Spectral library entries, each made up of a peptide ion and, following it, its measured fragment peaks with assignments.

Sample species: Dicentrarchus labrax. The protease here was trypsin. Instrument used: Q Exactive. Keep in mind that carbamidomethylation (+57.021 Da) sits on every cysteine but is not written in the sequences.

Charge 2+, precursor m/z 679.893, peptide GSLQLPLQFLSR
101.071,12 <immonium Q>
104.053,4
110.071,7
117.066,2 <a2>
120.081,13 <immonium F>
129.102,4
131.118,5
136.075,12
147.113,3
159.092,3
169.133,2
171.113,3
173.128,3 <internal SL-CO>
175.119,6 <y1>
183.149,3 <internal LP-CO>
185.165,2
197.128,6
199.180,2
201.123,4 <internal SL>
211.144,3 <internal LP>
214.155,5 <internal LQ-CO>
225.123,3
240.134,19 <b3-H2O>
242.150,19 <internal LQ>
249.160,3
258.145,6 <b3>
261.156,2
262.151,4 <y2>
275.171,5
325.223,2
331.124,2
339.203,6 <internal QLP>
341.182,2
343.233,4
351.165,5
353.217,3
368.192,3 <b4-H2O>
369.176,5 <b4-NH3>
386.203,7 <b4>
436.255,3
454.264,6
462.266,2
464.249,3
471.291,2 <a5>
478.193,2
481.276,2 <b5-H2O>
486.270,2 <internal PLQF>
499.287,4 <b5>
522.302,5 <y4>
599.353,3 <y10-NH3(2+)>
602.363,2
603.310,2
650.360,5 <y5>
703.410,2
704.355,3
763.443,3 <y6>
843.472,3 <y7-NH3>
849.371,2
851.423,3
860.497,100 <y7>
950.489,2
973.583,19 <y8>
1101.634,5 <y9>
1146.648,2
Match confidence: 0.99

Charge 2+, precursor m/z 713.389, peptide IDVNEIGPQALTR
101.071,4 <immonium Q>
102.055,3 <immonium E>
110.072,5
120.081,7
129.102,7
136.076,3
147.113,3
157.134,10 <internal AL-CO>
175.119,12 <y1>
179.048,11
183.113,4
185.128,5 <internal AL>
187.108,5 <internal DV-CO>
195.076,4
201.123,9 <a2>
213.087,7
214.118,6 <internal VN>
215.103,4 <internal DV>
216.098,3 <internal NE-CO>
217.133,4
226.082,4 <internal NE-H2O>
229.118,20 <b2>
242.186,4
244.093,19 <internal NE>
245.128,16
250.085,7
258.145,3
276.166,5 <y2>
312.155,3
328.185,5 <b3>
329.146,5 <internal DVN>
343.161,9 <internal VNE>
355.270,3
357.176,9 <internal NEI>
360.191,15
389.250,5 <y3>
411.223,4
442.229,3 <b4>
458.188,13 <internal DVNE>
460.287,5 <y4>
472.203,4
473.276,3
514.303,3
526.250,4
543.278,3 <a5>
553.261,3 <b5-H2O>
554.245,4 <b5-NH3>
571.272,11 <b5>
623.315,3
639.334,3
685.399,26 <y6>
725.391,3 <y7-NH3>
742.420,100 <y7>
752.354,5
813.437,12
851.429,3
855.504,42 <y8>
965.468,4
984.546,11 <y9>
998.494,4
1027.576,3
1064.536,4
1094.483,6
1098.590,18 <y10>
Match confidence: 0.99

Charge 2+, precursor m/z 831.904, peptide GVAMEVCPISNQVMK
126.055,21
127.086,9
129.102,38 <a2>
130.086,8 <y1-NH3>
133.043,14 <immonium C(cam)>
136.076,39
138.055,51
147.112,12 <y1>
157.097,31 <b2>
168.065,21
175.089,13 <internal AM-CO>
175.118,9
183.112,10
186.076,11
203.084,19 <internal AM>
204.087,26
221.128,20
228.134,57 <b3>
249.122,10
255.145,8
260.106,7 <internal VC>
261.090,20 <internal ME>
278.152,11 <y2>
282.180,7
283.175,9
286.138,10
299.138,18
306.144,13
332.126,18 <internal AME>
339.165,7
357.177,7
359.173,7 <b4>
360.157,8 <internal MEV>
361.134,9
371.174,8 <internal CPI>
377.220,7 <y3>
389.147,10 <internal EVC>
412.217,9 <internal PISN>
460.220,9 <a5>
488.216,12 <b5>
505.277,7 <y4>
540.276,7 <internal PISNQ>
619.320,14 <y5>
639.343,8 <internal PISNQV>
673.361,11
706.353,29 <y6>
714.402,18
772.426,10
789.385,12
823.900,14
829.427,7
875.437,12
885.513,14
899.459,7 <y8-NH3>
916.490,100 <y8>
930.475,10
1000.542,16
1059.495,8 <y9-NH3>
1076.521,69 <y9>
1175.591,32 <y10>
1203.586,10
1243.656,11
1255.588,7
1304.627,20 <y11>
Match confidence: 0.99

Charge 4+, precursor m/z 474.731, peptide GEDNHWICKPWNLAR
132.081,11
133.043,11 <immonium C(cam)>
136.076,11
141.066,49
143.118,7
147.113,37
159.076,46 <a2>
159.092,30 <immonium W>
170.060,23
171.113,13
173.128,10
175.119,21 <y1>
185.165,8
187.071,19 <b2>
187.144,15
199.180,46
200.139,13
207.113,9
215.139,6
227.175,13
228.134,7
246.156,11 <y2>
256.144,7
260.197,23
261.156,8
271.122,11
272.107,10
272.175,17
274.120,14
289.133,14
333.177,6
349.124,8
350.109,8
359.240,10 <y3>
367.136,24 <internal DNH>
378.711,10 <y6(2+)>
446.261,10
456.317,7
508.798,6
522.773,8 <y8(2+)>
553.215,14 <internal DNHW>
561.286,11
582.332,6
613.367,11
625.846,10
650.326,6
654.357,18
654.859,20
659.362,34 <y5>
672.403,7
722.419,14
724.350,57
736.402,19
739.387,7 <y6-NH3>
741.464,10
756.414,100 <y6>
837.436,16
869.520,19
884.506,9 <y7>
1016.586,14
1020.525,6
1044.537,10 <y8>
1161.600,6
1162.608,6
Match confidence: 0.99

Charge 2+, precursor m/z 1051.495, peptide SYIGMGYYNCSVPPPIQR
147.113,2
175.119,5 <y1>
196.772,3
204.087,3
211.262,2
218.308,2
223.108,5 <a2>
234.794,2
251.102,4 <b2>
278.113,2 <internal YN>
283.347,3
290.972,2
403.197,4 <b4-H2O>
419.176,2
428.288,2
442.722,3
442.750,2
453.283,2
513.315,5 <y4>
551.318,2
591.260,6 <b6-H2O>
604.336,2
610.367,10 <y5>
634.498,2
690.394,6 <y6-NH3>
707.419,100 <y6>
728.622,2
754.324,3 <b7-H2O>
787.096,4
806.492,5 <y7>
893.522,7 <y8>
1032.635,2
1053.550,5 <y9>
1167.589,12 <y10>
1330.658,8 <y11>
1460.754,4
1493.718,3 <y12>
1550.747,10 <y13>
Match confidence: 0.99